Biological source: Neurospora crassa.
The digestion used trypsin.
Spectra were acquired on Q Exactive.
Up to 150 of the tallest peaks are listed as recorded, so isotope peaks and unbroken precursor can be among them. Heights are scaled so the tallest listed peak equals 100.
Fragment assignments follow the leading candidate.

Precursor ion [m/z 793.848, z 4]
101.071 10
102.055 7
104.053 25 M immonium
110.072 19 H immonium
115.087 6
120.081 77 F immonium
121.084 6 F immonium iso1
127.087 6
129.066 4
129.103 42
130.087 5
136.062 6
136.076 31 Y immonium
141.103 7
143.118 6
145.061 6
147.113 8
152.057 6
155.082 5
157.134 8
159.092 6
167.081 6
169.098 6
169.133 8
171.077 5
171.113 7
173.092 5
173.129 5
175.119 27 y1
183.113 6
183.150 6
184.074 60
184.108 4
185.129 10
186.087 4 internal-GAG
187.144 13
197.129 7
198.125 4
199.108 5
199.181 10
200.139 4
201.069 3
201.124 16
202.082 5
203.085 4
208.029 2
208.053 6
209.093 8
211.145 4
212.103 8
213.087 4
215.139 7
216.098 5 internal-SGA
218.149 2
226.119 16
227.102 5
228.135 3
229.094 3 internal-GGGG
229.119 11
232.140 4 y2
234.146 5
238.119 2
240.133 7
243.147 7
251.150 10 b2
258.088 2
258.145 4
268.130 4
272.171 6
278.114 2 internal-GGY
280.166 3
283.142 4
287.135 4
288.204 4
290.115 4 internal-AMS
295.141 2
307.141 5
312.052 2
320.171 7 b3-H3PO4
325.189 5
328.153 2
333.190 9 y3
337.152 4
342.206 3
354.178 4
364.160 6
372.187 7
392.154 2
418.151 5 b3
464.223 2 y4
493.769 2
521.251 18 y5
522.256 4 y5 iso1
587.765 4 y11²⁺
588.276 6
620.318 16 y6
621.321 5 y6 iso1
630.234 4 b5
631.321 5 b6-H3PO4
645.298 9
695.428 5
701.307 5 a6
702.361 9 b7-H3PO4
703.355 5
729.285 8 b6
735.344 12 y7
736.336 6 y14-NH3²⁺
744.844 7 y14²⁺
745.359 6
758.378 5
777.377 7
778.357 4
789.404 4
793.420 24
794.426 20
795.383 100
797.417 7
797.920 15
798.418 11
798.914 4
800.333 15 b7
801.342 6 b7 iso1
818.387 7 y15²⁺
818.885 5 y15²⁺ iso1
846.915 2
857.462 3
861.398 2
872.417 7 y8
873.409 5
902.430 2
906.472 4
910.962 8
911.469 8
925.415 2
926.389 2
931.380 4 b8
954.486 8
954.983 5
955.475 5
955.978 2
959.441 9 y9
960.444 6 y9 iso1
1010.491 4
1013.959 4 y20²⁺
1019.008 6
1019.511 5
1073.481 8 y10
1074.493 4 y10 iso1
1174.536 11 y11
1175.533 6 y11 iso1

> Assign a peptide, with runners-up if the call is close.
1) IHS[Phospho]PDVAMSGAGGGGYFSNLTNSHDVGMTGR	99%

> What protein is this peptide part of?
Zn(2)-C6 fungal-type domain-containing protein (NCU05536, Q7S6Q4), residues 958 to 988.

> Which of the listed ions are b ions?
b2, b3, b5, b6, b7 and b8.

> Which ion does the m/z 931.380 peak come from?
Ion: b8. m/z: 931.380. Corresponds to the first 8 residues (IHSPDVAM), charge 1+.